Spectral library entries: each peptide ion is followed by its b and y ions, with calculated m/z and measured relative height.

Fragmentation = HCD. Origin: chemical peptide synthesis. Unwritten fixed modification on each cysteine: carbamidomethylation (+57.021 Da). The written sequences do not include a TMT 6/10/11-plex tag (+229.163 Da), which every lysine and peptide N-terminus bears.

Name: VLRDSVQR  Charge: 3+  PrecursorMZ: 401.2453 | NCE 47
175.1190 100 y1
299.7155 8 b3^2+
303.1775 17 y2
329.2386 64 b1
357.2290 28 b4^2+
400.7450 11 b5^2+
402.2459 10 y3
442.3227 17 b2
489.2780 30 y4
604.3049 14 y5

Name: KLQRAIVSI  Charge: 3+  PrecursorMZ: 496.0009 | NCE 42
132.1019 82 y1
219.1339 100 y2
294.2177 39 b1^2+
318.2024 4 y3
350.7597 68 b2^2+
414.7890 75 b3^2+
492.8396 82 b4^2+
528.3581 64 b5^2+
584.9001 82 b6^2+
587.4281 7 b1
634.4344 21 b7^2+
658.4246 4 y6
677.9504 7 b8^2+
786.4832 14 y7
828.5707 4 b3
899.5673 18 y8
984.6719 4 b4

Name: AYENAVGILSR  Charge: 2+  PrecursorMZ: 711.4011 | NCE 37
175.1190 62 y1
262.1510 12 y2
301.2073 52 b1
375.2350 10 y3
464.2707 23 b2
488.3191 5 y4
545.3406 17 y5
593.3132 29 b3
644.4090 12 y6
707.3562 46 b4
715.4461 16 y7
778.3933 78 b5
829.4890 40 y8
877.4617 29 b6
934.4832 100 b7
958.5316 25 y9
1047.5673 30 b8
1121.5950 47 y10
1160.6512 8 b9

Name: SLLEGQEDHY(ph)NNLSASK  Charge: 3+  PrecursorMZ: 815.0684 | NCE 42
317.2022 65 b1
376.2757 71 y1
430.2863 86 b2
463.3078 75 y2
534.3448 56 y3
543.3704 82 b3
619.8144 31 b9^2+
621.3769 100 y4
672.4130 73 b4
729.4344 29 b5
734.4610 26 y5
741.3292 9 b10^2+
798.3506 9 b11^2+
848.5039 14 y6
855.3721 5 b12^2+
857.4930 29 b6
962.5468 15 y7
986.5356 17 b7
1101.5625 66 b8
1205.5765 3 y8
1238.6215 4 b9

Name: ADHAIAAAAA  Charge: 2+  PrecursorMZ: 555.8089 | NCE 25
161.0921 3 y2
232.1292 2 y3
303.1663 1 y4
369.2108 16 b5^2+
374.2034 2 y5
404.7294 51 b6^2+
440.2479 97 b7^2+
475.7665 100 b8^2+
511.2850 36 b9^2+
553.2932 2 b3
624.3303 4 b4
737.4144 5 b5
808.4515 3 b6
879.4886 3 b7
950.5257 1 b8